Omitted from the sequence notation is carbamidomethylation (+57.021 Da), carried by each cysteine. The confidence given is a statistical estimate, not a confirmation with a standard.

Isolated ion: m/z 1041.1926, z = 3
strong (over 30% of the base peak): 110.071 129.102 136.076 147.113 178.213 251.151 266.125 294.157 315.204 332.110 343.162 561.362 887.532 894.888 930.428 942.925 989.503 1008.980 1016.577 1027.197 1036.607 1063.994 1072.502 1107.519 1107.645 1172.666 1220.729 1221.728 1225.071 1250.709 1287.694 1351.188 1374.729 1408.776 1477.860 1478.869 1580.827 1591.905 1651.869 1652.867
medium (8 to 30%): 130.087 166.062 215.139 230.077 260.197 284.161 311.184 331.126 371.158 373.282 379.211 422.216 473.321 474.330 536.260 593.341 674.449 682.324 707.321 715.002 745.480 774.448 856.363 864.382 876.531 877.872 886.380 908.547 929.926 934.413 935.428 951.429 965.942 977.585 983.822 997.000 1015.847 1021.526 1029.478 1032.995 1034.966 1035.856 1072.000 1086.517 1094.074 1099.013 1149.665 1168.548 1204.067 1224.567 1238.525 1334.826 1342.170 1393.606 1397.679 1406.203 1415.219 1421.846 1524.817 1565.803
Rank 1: (ac)-IHQNN(deam)GLDTENNHNGSLLAGAYAISTLIK (35%); or (ac)-IHQ(deam)NNGLDTENNHNGSLLAGAYAISTLIK (30%); or (ac)-IHQN(deam)NGLDTENNHNGSLLAGAYAISTLIK (30%)
Assigned peaks for the leading candidate:
- 110.071: imm H
- 129.102: y1-H2O
- 130.087: y1-NH3
- 136.076: imm Y
- 147.113: y1
- 260.197: y2
- 373.282: y3
- 474.330: y4
- 561.362: y5
- 674.449: y6
- 707.321: b6
- 745.480: y7
- 886.380: b16-NH3++
- 894.888: b16++
- 908.547: y8
- 935.428: b8
- 942.925: b17-NH3++
- 951.429: b17++
- 989.503: y28+++
- 1034.966: b19-NH3++
- 1036.607: y10
- 1072.000: b20++
- 1072.502: b20++ iso1
- 1094.074: y21++
- 1099.013: b21-NH3++
- 1107.519: b21++
- 1107.645: y11
- 1220.729: y12
- 1221.728: y12 iso1
- 1224.567: b23++
- 1225.071: b23++ iso1
- 1342.170: y26-H2O++
- 1351.188: y26++
- 1393.606: b12
- 1406.203: y27-H2O++
- 1415.219: y27++
- 1477.860: y15
- 1478.869: y15 iso1
- 1591.905: y16

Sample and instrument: Organism(s): Borreliella burgdorferi. Sample conditions: run type: fraction series; strain: B31-5A4; extract: total proteome, high pH reversed-phase fractionation; fraction: fraction 1.